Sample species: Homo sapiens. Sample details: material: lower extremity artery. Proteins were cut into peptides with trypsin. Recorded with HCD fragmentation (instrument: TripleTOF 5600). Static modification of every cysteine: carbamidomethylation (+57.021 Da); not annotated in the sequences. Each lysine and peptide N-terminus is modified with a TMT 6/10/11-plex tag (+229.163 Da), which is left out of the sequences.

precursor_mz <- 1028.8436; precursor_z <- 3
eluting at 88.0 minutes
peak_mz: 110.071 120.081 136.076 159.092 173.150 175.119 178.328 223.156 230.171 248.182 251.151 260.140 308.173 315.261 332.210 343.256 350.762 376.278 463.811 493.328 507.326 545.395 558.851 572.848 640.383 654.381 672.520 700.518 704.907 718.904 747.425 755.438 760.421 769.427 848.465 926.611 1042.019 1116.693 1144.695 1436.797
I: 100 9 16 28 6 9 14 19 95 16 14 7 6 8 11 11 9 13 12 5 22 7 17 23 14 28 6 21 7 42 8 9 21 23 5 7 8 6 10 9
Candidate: LKPESMYETWEDDMDGIHIVAF [highly likely]
PTMs: only the fixed ones
Precursor mass error: +2.1 ppm
Cleavages seen: 9 of 21
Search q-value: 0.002
From protein: Calsequestrin-1 (CASQ1, P31415)
Taxon: Homo sapiens
Measured neutral mass: 3083.509 Da
Termini: one end was not made by the enzyme
Stretches of unproven order: P3-E4, W10-D13, M14-F22
Matched peaks: H immonium (110.071) | F immonium (120.081) | Y immonium (136.076) | W immonium (159.092) | internal IH-28 (223.156) | cleaved tag (230.171) | internal IH (251.151) | internal GIH (308.173) | a1 (315.261) | b1 (343.256) | b2^2+ (350.762) | b4^2+ (463.811) | b5^2+ (507.326) | b6^2+ (572.848) | b7^2+ (654.381) | a2 (672.520) | b2 (700.518) | b8^2+ (718.904) | b9-18^2+ (760.421) | b9^2+ (769.427) | b4 (926.611) | b13^2+ (1042.019) | a6 (1116.693) | b6 (1144.695) | b8 (1436.797)